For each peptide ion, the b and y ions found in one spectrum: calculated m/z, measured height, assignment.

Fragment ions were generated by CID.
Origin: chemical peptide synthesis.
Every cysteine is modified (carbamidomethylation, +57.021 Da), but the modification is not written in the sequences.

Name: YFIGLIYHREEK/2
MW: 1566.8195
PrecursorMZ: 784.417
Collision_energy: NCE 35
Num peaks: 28
276.155 5 y2
311.139 22 b2
405.198 2 y3
424.223 4 b3
431.214 7 y6^2
481.245 19 b4
487.756 4 y7^2
544.298 8 y8^2
561.299 28 y4
572.809 33 y9^2
582.322 4 b9^2
594.329 28 b5
629.351 59 y10^2
646.843 16 b10^2
698.358 47 y5
702.885 16 y11^2
707.413 13 b6
711.364 72 b11^2
861.421 100 y6
870.476 6 b7
974.505 67 y7
1007.535 19 b8
1087.589 13 y8
1144.611 49 y9
1163.636 10 b9
1257.695 15 y10
1292.679 21 b10
1421.721 5 b11

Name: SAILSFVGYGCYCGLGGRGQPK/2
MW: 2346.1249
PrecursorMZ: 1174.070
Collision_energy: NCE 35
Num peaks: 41
385.245 2 b4
429.246 3 y4
472.277 1 b5
585.347 2 y5
619.345 3 b6
642.368 5 y6
676.814 3 y12^2
699.390 22 y7
705.324 2 y13^2
718.413 4 b7
775.435 2 b8
786.856 5 y14^2
812.474 4 y8
815.367 19 y15^2
864.901 14 y16^2
869.495 17 y9
938.498 23 b9
981.951 28 y18^2
988.461 2 b19^2
995.520 1 b10
1029.526 22 y10
1038.493 35 y19^2
1052.491 4 b20^2
1095.035 18 y20^2
1101.017 1 b21^2
1130.554 3 y21^2
1155.550 4 b11
1192.589 16 y11
1318.614 3 b12
1352.620 13 y12
1409.641 64 y13
1478.644 2 b13
1535.666 2 b14
1572.705 23 y14
1629.726 100 y15
1648.750 4 b15
1728.794 25 y16
1875.863 10 y17
1918.894 7 b18
1962.895 13 y18
1975.915 3 b19

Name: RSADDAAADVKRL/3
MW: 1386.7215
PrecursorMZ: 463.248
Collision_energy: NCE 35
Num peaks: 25
258.187 87 y4^2
288.203 11 y2
308.638 6 b6^2
315.700 25 y5^2
344.156 21 b7^2
351.219 53 y6^2
379.675 9 b8^2
386.737 32 y7^2
416.298 53 y3
422.256 74 y8^2
430.204 15 b4
437.188 4 b9^2
479.769 17 y9^2
515.366 36 y4
545.231 62 b5
572.801 2 y11^2
616.269 100 b6
628.821 4 b12^2
630.393 77 y5
687.306 66 b7
701.430 49 y6
758.343 9 b8
772.468 11 y7
873.370 40 b9
972.438 4 b10

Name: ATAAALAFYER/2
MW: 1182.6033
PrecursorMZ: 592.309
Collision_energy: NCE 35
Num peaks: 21
175.119 5 y1
244.129 3 b3
304.162 14 y2
315.166 10 b4
343.169 2 y5^2
386.203 20 b5
435.229 2 y7^2
467.225 41 y3
499.287 43 b6
506.267 16 y9^2
556.790 3 y10^2
570.325 51 b7
614.293 84 y4
685.330 100 y5
717.393 24 b8
798.414 54 y6
869.452 34 y7
880.456 14 b9
940.489 10 y8
1009.499 13 b10
1011.526 14 y9